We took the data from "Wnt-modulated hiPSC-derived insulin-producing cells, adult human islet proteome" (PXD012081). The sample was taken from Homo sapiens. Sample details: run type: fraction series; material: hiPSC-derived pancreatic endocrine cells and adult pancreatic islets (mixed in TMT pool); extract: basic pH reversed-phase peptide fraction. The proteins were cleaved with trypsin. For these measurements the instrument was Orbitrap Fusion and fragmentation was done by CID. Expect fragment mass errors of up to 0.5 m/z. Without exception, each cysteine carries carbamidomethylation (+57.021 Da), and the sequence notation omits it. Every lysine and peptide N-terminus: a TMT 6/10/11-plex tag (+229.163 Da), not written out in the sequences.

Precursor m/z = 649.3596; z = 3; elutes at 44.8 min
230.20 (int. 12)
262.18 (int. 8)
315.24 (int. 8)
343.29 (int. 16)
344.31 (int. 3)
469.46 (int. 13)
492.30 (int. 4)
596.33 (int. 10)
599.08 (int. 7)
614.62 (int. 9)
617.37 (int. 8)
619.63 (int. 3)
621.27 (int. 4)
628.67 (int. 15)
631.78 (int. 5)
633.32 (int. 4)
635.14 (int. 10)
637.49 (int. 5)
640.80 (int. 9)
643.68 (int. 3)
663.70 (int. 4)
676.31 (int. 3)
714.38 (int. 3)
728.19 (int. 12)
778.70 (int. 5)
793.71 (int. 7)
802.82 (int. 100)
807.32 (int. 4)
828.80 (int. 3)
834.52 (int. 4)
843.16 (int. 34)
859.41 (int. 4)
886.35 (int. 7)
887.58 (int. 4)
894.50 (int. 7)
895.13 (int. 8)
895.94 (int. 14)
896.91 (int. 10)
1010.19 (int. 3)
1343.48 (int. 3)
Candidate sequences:
- IPGVNKEEETESR, probability 99%
PTMs: only the fixed ones | Molecular formula: C77[13C]8H142N20[15N]2O29 | Monoisotopic mass: 1945.0522 Da | Precursor error: +2.4 ppm | Share of listed intensity explained: 58% | Cleavages seen: 7 of 12 | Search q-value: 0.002 | Source protein: Germinal-center associated nuclear protein (MCM3AP, O60318) | Protein positions: 390-402 | Organism: Homo sapiens | Residues whose order the peaks leave open: P2-V4, N5-E7, S12-R13
Annotated peaks: 262.18 [y2]; 315.24 [a1]; 343.29 [b1]; 469.46 [a3]; 492.30 [y4]; 596.33 [b4]; 599.08 [b7²⁺]; 621.27 [y5]; 643.68 [p-H2O³⁺]; 663.70 [b8²⁺]; 676.31 [y9²⁺]; 728.19 [b9²⁺]; 778.70 [b10²⁺]; 802.82 [y12²⁺]; 843.16 [b11²⁺]